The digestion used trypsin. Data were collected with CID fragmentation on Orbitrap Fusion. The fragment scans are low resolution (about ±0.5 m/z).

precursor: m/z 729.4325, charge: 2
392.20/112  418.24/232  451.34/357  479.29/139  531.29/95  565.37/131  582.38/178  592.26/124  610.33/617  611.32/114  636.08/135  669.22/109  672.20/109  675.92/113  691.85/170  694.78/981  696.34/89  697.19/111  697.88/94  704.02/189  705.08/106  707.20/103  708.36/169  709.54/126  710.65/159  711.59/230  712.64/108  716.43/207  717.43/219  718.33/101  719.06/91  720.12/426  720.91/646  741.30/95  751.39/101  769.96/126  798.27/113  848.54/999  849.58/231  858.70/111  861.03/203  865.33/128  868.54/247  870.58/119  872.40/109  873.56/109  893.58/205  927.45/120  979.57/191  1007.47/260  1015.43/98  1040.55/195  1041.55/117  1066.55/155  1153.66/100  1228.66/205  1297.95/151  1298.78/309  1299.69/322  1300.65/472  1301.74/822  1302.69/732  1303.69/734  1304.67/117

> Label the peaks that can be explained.
451.34 y(1); 582.38 y(2); 669.22 y(3); 392.20 y(4)++; 870.58 y(5); 927.45 y(6); 1040.55 y(7); 418.24 b(1); 531.29 b(2); 1007.47 b(7); 565.37 y(2)-NH3; 720.12 prec-H2O++; 1041.55 y(7) 13C

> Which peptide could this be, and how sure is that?
[TMTpro]-LLGSNSMK[TMTpro] [very high, 99%]

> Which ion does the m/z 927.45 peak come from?
The peak at m/z 927.45 is the ion y(6), which here means the last 6 residues (GSNSMK), charge 1+.

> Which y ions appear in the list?
y1, y2, y3, y4, y5, y6 and y7.

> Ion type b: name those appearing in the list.
b1, b2 and b7.

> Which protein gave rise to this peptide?
Centrosomal protein of 152 kDa (CEP152, O94986), residues 553 to 560.